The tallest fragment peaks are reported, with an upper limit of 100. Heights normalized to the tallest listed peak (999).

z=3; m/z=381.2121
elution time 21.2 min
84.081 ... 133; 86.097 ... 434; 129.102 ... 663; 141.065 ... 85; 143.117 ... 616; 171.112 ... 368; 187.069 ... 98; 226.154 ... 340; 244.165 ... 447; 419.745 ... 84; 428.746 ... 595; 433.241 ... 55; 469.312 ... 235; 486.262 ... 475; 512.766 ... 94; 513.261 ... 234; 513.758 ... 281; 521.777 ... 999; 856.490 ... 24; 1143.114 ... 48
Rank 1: VADGSDKPKPK 99%
Mods: none | Elemental formula: C49H84N14O17 | Mass error: +0.5 ppm | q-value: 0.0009 | Protein match: Transcription termination/antitermination protein NusG (nusG, Q88QP6) | Organism: Pseudomonas putida | Order taken from the database: G4-K7, P8-K9, P10-K11
Fragment ions: 84.08 -> imm. K-NH3 | 129.10 -> y1-H2O | 143.12 -> a2 | 171.11 -> b2 | 187.07 -> int AD | 226.15 -> y2-H2O | 244.17 -> y2 | 419.75 -> y8-H2O²⁺ | 428.75 -> y8²⁺ | 469.31 -> y4 | 486.26 -> y9²⁺ | 512.77 -> y10-H2O²⁺ | 513.26 -> y10-NH3²⁺ | 513.76 -> y10-NH3²⁺+i | 521.78 -> y10²⁺ | 856.49 -> y8

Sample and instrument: The biological source of the sample is Pseudomonas putida KT2440. Experimental condition: strain: PaW85 (KT2440 isogenic); material: whole cells; genotype: truA deletion; medium: M9 glucose + casamino acids; time: mid-log phase. The peptides come from proteins digested with trypsin. Acquisition was done on LTQ Orbitrap XL.